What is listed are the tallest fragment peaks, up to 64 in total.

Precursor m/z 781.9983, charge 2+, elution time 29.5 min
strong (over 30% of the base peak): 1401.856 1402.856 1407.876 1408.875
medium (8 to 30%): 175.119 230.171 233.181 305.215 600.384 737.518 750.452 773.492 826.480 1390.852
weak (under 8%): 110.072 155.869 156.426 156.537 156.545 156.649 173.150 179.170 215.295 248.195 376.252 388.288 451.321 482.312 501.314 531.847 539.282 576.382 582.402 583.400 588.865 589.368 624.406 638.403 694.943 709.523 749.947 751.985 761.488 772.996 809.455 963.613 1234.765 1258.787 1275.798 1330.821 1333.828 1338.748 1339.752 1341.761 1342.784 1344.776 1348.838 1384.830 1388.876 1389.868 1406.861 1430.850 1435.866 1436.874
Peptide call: [TMTpro]-K[TMTpro]PEVGGVIR
Confidence in the match: 98%
Error: +1.2 ppm
Intensity explained: 26%
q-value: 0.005
Taxon: Homo sapiens
Residues whose order the peaks leave open: P2-E3
Fragment assignments: 175.119: y1 | 305.215: tag ion | 501.314: y5 | 531.847: b4^2 | 539.282: internal-PEVGGV | 588.865: b6^2 | 589.368: b6^2 iso1 | 600.384: y6 | 638.403: b7^2 | 694.943: b8^2 | 709.523: a1 | 737.518: b1 | 772.996: precursor-H2O^2 | 773.492: precursor-NH3^2 | 809.455: y8-NH3 | 826.480: y8 | 963.613: b3 | 1275.798: b7 | 1388.876: b8 | 1389.868: b8 iso1

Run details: Sample organism: Homo sapiens. Sample details: material: cells; health: childhood B cell precursor acute lymphoblastic leukemia; extract: soluble protein after heat treatment; fraction: 56. Digestion was done with trypsin. Acquisition: HCD on Q Exactive HF.